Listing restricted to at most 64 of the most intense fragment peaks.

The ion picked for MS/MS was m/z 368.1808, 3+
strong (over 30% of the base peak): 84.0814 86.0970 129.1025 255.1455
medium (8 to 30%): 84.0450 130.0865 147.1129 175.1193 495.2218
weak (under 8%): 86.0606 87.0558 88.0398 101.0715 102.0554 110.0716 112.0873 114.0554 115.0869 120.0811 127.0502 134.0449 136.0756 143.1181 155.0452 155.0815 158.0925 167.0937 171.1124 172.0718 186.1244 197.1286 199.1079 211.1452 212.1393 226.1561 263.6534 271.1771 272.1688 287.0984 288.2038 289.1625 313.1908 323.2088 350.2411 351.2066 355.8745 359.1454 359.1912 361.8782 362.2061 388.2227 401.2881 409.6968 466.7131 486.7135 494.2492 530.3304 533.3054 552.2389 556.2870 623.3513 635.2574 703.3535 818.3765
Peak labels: 84.0814 imm. K-NH3, 86.0970 imm. L/I, 87.0558 imm. N, 88.0398 imm. D, 110.0716 imm. H, 120.0811 imm. F, 129.1025 y1-H2O+, 130.0865 y1-NH3+, 143.1181 a2+, 147.1129 y1+, 171.1124 b2+, 287.0984 internal-GND, 362.2061 y3+, 409.6968 y6++, 466.7131 y7++, 486.7135 y8-NH3++, 495.2218 y8++, 556.2870 y4+, 703.3535 y5+, 818.3765 y6+
Best match: LGNDFH[Carbamidomethyl]TNK
ID confidence: good
Modifications: carbamidomethylation on H6
Formula: C47H71N15O16
Calculated monoisotopic mass: 1101.5203 Da
Precursor mass error: +0.2 ppm
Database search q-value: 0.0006
From protein: Small ribosomal subunit protein eS17 (RPS17, P08708)
Protein positions: 24-32
Species: Homo sapiens
Residues the ladder does not order: T7-N8

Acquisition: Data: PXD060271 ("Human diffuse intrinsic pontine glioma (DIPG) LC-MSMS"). organism=Homo sapiens. Whole cell lysates pulled down with anti-Flag affinity gel; eluates run on SDS-PAGE, Coomassie-stained, all bands excised and in-gel digested; LC-MS/MS on Q Exactive HF; proteins searched against human UniProt at 1% FDR. Experimental condition: material: cells; extract: anti-Flag immunoprecipitation. Proteins were proteolysed with trypsin. Fragmentation was carried out by HCD, with Q Exactive HF as the instrument.